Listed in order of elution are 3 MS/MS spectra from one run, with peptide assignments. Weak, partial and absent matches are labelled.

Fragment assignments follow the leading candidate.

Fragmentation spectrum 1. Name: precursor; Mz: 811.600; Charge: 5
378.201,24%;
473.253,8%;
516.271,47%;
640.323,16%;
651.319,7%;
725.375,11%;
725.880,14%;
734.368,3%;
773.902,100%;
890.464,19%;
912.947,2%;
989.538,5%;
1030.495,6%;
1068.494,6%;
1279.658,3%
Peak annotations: y(11)++ 640.32, y(13)++ +GI 725.38, y(14)++ +P 773.90, y(14)+++ 516.27, y(16)++ +DY 912.95, b(3) +TYL 378.20, b(6) +LQD 734.37, y(13)++ iso1 725.88
Leading candidate: TYLLQDQDGQITDAHSISAGLDYPGIGPEHAYLHEVK with an M+2 precursor
Match probability: 40%
Competing matches: TYLLQDEDGQITDAHSISAGLDYPGIGPEHAYLHEVK with an M+1 precursor, 15%; another sequence or form, 45%
More than one peptide fits the precursor and some of the fragments.

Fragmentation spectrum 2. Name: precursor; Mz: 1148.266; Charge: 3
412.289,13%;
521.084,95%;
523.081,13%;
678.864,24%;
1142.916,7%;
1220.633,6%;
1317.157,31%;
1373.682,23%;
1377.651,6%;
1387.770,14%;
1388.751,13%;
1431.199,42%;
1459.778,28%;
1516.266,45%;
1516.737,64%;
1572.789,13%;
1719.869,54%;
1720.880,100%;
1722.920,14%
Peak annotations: y(13)++ 678.86, y(25)++ 1317.16, y(26)++ +L 1373.68, y(27)++ +D 1431.20, y(29)++ +GI 1516.27, y(30)++ +I 1572.79, b(4) 412.29
Leading candidate: GKIIGIDLGTTNSC[+57.0215]VSILEN[+0.9840]GNVKVIENAEGAR
Match probability: 50%
Competing matches: another sequence or form, 50%

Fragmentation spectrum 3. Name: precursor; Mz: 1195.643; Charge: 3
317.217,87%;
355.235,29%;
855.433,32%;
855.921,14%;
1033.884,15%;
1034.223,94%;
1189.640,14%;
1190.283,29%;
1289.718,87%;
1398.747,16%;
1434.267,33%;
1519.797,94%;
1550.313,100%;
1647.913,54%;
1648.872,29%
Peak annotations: y(3) +GIK 317.22, y(12) 1289.72, y(14) +TE 1519.80, y(15) +K 1647.91, y(28)++ 1550.31, b(3) +ILQ 355.24, b(15)++ 855.43
Leading candidate: ILQEPHASLTEQYQALLKTEGLNIEFLADGIK with an M+2 precursor
Match probability: 30%
Competing matches: ILQEPHASLTEQYQALLKTEGLNIEFIADGIK with an M+2 precursor, 30%; another sequence or form, 40%
Mass alone cannot separate the I and L versions.

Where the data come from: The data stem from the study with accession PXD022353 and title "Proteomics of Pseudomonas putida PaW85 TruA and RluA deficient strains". In terms of species, the sample is from Pseudomonas putida KT2440. Sample details: strain: PaW85 (KT2440 isogenic); material: whole cells; genotype: truA deletion; medium: M9 glucose + casamino acids; time: mid-log phase. Enzyme used for proteolysis: trypsin. Mass spectrometer: LTQ Orbitrap XL.